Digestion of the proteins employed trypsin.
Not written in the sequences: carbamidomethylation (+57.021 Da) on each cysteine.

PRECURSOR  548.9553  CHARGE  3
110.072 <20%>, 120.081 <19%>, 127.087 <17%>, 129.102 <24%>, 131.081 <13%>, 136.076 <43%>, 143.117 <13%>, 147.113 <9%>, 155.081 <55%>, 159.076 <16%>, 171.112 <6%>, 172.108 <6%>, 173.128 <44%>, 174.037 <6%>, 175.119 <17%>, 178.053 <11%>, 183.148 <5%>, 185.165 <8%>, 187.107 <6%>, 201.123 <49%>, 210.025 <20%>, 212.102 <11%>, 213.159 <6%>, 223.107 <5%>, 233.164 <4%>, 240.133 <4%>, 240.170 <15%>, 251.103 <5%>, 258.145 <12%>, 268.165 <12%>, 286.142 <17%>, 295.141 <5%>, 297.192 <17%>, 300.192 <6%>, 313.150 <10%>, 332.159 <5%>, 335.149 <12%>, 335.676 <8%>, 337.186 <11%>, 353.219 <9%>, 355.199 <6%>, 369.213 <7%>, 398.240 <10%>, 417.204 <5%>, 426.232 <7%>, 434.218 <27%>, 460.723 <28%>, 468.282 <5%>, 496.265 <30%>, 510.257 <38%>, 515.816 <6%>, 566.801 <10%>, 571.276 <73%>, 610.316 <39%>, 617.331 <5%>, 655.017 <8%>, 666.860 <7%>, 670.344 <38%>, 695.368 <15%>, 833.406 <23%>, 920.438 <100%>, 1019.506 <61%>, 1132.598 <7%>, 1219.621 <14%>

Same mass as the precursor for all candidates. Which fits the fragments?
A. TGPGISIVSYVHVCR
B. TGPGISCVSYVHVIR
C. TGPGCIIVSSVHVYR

TGPGISIVSYVHVCR, choice A. Matched b and y fragment ions: 22 for A, 10 for B and 5 for C.

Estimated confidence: 0.99
What each peak is:
- immonium H, 110.072
- internal-GP-CO, 127.087
- a2, 131.081
- immonium Y, 136.076
- internal-GI-CO, 143.117
- internal-GP, 155.081
- b2, 159.076
- internal-GI, 171.112
- internal-IS-CO, 173.128
- y1, 175.119
- internal-IV-CO, 185.165
- internal-VS, 187.107
- internal-IS, 201.123
- internal-GPG, 212.102
- internal-IV, 213.159
- internal-SY-CO, 223.107
- internal-GIS-H2O, 240.133
- internal-SY, 251.103
- internal-GIS, 258.145
- internal-PGI, 268.165
- y4(2+), 286.142
- b4-H2O, 295.141
- internal-SIV, 300.192
- b4, 313.150
- y2, 335.149
- y5(2+), 335.676
- internal-PGIS, 355.199
- a5, 398.240
- y6(2+), 417.204
- b5, 426.232
- y3, 434.218
- y7(2+), 460.723
- internal-PGISI, 468.282
- y13(3+), 496.265
- y8(2+), 510.257
- y9(2+), 566.801
- y4, 571.276
- y10(2+), 610.316
- y11(2+), 666.860
- y5, 670.344
- y12(2+), 695.368
- y6, 833.406
- y7, 920.438
- y8, 1019.506
- y9, 1132.598
- y10, 1219.621